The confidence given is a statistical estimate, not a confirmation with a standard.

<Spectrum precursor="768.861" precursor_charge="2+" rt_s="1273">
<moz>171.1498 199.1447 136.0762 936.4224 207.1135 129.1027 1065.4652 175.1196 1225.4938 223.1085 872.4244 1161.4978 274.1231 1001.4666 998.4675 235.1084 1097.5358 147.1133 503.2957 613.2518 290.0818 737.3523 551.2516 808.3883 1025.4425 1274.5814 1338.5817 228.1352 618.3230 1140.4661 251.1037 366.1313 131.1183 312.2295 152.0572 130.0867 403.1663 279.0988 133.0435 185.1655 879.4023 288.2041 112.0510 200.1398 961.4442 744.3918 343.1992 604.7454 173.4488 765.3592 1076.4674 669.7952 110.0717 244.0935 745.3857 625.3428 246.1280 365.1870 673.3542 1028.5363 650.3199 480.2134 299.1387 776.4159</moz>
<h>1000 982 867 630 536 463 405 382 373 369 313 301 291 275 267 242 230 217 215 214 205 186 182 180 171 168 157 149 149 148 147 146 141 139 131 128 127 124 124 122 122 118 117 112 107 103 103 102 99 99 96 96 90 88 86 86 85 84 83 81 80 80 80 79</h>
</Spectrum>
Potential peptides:
  VVIC[Carbamidomethyl]EGNM[Oxidation]DNTLR 99%
Modified residues: carbamidomethylation on C4 and oxidation on M8; Formula: C61H105N19O23S2; Calculated monoisotopic mass: 1535.7072 Da; Bonds covered: 10 of 12; Precursor neutral mass: 1535.707 Da; Order taken from the database: N10-T11
Peaks accounted for: 175.1196 y1; 288.2041 y2; 503.2957 y4; 618.3230 y5; 765.3592 y6; 879.4023 y7; 936.4224 y8; 1065.4652 y9; 1225.4938 y10; 613.2518 y10(2+); 1338.5817 y11; 669.7952 y11(2+); 199.1447 b2; 312.2295 b3; 872.4244 y8-CH4SO; 1001.4666 y9-CH4SO; 1161.4978 y10-CH4SO; 604.7454 y10-NH3(2+); 1274.5814 y11-CH4SO; 171.1498 a2; 403.1663 int(IC[Carbamidomethyl]E); 133.0435 imm C(cam)

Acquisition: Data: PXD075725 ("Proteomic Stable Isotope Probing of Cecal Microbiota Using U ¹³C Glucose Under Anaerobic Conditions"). The sample: organism: mouse cecal microbiota; treatment: 100% U-13C glucose labelling; medium: deoxygenated M9 medium with 0.3 g/L sodium thioglycolate; setting: anaerobic incubation. Cleaved with trypsin. Mass spectrometer: Orbitrap Fusion Lumos. Fragmentation method: HCD.